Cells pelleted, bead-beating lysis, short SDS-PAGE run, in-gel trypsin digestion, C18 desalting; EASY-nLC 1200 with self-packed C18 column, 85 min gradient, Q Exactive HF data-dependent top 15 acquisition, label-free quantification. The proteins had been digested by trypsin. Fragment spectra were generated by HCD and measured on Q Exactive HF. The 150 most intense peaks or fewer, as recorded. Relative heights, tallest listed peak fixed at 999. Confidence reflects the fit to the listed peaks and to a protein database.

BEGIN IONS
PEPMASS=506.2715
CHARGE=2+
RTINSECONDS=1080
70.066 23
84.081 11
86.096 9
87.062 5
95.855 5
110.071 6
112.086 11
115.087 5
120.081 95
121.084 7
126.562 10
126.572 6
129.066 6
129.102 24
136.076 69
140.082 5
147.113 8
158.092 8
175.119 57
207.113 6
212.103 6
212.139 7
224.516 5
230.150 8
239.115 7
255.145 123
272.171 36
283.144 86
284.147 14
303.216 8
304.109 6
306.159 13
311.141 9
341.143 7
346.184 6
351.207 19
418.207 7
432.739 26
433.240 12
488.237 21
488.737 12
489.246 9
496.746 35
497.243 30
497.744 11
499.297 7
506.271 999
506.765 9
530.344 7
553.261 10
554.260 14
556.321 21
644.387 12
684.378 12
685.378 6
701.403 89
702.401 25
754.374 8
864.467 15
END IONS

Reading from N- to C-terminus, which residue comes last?
Arginine, symbol R.

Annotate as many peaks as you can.
y1 +R 175.119
y2 +K 303.216
y4 +NI 530.344
y5 +N 644.387
y6 +G 701.403
y6^2 351.207
y7 +Y 864.467
y7^2 432.739
b2 +FY 311.141
y1-NH3 158.092
y6-NH3 684.378
a2 283.144
precursor^2 506.271
imm K-NH3 84.081
imm L/I 86.096
imm R-NH3 112.086
imm F 120.081
imm Y 136.076
imm F M+1 121.084
a2 M+1 284.147
y7^2 M+1 433.240
y6-NH3 M+1 685.378
y6 M+1 702.401

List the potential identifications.
1. FYGNNIKR - high, 99%